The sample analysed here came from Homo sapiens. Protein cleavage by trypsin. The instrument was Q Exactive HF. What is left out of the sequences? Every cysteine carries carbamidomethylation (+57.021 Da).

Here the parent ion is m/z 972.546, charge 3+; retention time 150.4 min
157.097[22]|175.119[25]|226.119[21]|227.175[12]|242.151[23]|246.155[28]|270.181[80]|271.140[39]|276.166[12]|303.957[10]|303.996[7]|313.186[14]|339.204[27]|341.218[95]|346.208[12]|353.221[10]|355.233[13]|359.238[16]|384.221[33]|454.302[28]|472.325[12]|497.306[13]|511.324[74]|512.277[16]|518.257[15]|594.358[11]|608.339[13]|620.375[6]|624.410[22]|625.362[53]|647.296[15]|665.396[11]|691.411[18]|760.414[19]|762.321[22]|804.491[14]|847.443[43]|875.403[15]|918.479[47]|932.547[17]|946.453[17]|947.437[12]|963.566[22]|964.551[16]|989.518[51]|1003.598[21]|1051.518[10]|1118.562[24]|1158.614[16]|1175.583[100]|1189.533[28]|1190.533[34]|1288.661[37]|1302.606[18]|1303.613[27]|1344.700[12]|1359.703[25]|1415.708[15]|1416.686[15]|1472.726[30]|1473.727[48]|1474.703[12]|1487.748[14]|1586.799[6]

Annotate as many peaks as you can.
1175.583 (y11+), 625.362 (b6+), 989.518 (y9+), 918.479 (y8+), 847.443 (y7+), 271.140 (b3+), 1288.661 (y12+), 384.221 (b4+), 246.155 (y2+), 339.204 (int QLP), 1359.703 (y13+), 175.119 (y1+), 1118.562 (y10+), 242.151 (int ALG), 963.566 (b9+), 760.414 (y6+), 512.277 (b5+), 359.238 (y3+), 1487.748 (y14+), 313.186 (int AQL), 608.339 (b6-NH3+), 355.233 (int LQL), 472.325 (y4+), 594.358 (int PLAALQ), 620.375 (int PQLPLA)

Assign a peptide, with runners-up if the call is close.
AAQLQLPQLPLAALQALGEAASCQLLAR
Probability correct: 0.99